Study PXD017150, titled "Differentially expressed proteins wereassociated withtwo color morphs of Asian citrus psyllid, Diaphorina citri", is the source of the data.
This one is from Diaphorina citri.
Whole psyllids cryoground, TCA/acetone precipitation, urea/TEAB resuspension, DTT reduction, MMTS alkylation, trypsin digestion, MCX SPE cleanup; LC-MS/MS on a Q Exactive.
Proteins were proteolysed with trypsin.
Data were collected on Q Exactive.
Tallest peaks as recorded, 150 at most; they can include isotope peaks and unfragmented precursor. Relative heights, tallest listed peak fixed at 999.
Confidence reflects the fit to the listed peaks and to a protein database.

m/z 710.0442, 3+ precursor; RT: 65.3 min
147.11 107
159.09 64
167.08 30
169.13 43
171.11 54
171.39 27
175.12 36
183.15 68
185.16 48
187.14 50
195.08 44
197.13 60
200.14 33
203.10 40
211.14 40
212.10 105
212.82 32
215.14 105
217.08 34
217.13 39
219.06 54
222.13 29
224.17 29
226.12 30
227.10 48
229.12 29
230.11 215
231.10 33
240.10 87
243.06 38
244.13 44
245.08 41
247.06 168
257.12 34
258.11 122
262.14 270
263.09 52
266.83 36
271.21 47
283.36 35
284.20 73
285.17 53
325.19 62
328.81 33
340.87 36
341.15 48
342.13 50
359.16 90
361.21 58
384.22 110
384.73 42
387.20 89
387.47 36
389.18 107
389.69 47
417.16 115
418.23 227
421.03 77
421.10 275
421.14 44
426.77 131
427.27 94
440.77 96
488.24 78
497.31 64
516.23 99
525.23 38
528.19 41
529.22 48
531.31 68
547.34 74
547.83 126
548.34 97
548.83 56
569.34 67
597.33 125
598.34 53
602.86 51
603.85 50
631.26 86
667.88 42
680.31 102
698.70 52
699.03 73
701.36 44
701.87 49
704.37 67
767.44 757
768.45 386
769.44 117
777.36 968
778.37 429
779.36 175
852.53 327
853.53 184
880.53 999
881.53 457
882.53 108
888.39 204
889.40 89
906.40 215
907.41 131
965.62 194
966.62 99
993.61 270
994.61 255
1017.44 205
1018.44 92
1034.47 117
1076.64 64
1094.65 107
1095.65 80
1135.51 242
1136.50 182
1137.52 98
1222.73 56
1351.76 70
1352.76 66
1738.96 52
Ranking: {"TERPIIGILTQEPC(mmts)LGVDK": "near certain, 99%"}
Chemical formula: C92H158N24O29S2
Theoretical neutral mass: 2127.1068 Da
Precursor error: +1.9 ppm
Cleavages seen: 15 of 18
Species: Diaphorina citri
Precursor neutral mass: 2127.111 Da
Specificity: one end was not made by the enzyme
Order taken from the database: T1-E2, P4-I5, I6-G7
Peak identities:
mz,ion
147.11,y1+
171.11,int IG
183.15,int PI-CO
187.14,int LT-CO
197.13,int LT-H2O
203.10,a2+
211.14,int PI
212.10,int TQ-H2O
215.14,int LT
219.06,int PC(mmts)-CO
227.10,int EP
230.11,int TQ
231.10,b2+
240.10,int QE-H2O
244.13,y2-H2O+
247.06,int PC(mmts)
258.11,int QE
262.14,y2+
263.09,int C(mmts)L
284.20,int IIG
341.15,int TQE-H2O
359.16,int TQE
361.21,y3+
384.22,b7++
384.73,b7++ 13C
387.20,b3+
389.18,y7++
389.69,y7++ 13C
417.16,int PC(mmts)LG
418.23,y4+
440.77,b8++
497.31,b9++
516.23,int PC(mmts)LGV
531.31,y5+
547.83,b10++
548.34,b10++ 13C
548.83,b10++ 13C2
569.34,a5+
597.33,b5+
598.34,b5+ 13C
602.86,b11-H2O++
631.26,int PC(mmts)LGVD
667.88,b12-NH3++
680.31,y6+
704.37,prec-NH3+++
767.44,b7+
768.45,b7+ 13C
777.36,y7+
778.37,y7+ 13C
852.53,a8+
853.53,a8+ 13C
880.53,b8+
881.53,b8+ 13C
882.53,b8+ 13C2
888.39,y8-H2O+
889.40,y8-H2O+ 13C
906.40,y8+
907.41,y8+ 13C
965.62,a9+
966.62,a9+ 13C
993.61,b9+
994.61,b9+ 13C
1017.44,y9-NH3+
1018.44,y9-NH3+ 13C
1034.47,y9+
1076.64,b10-H2O+
1094.65,b10+
1095.65,b10+ 13C
1135.51,y10+
1136.50,y10+ 13C
1222.73,b11+
1351.76,b12+
1352.76,b12+ 13C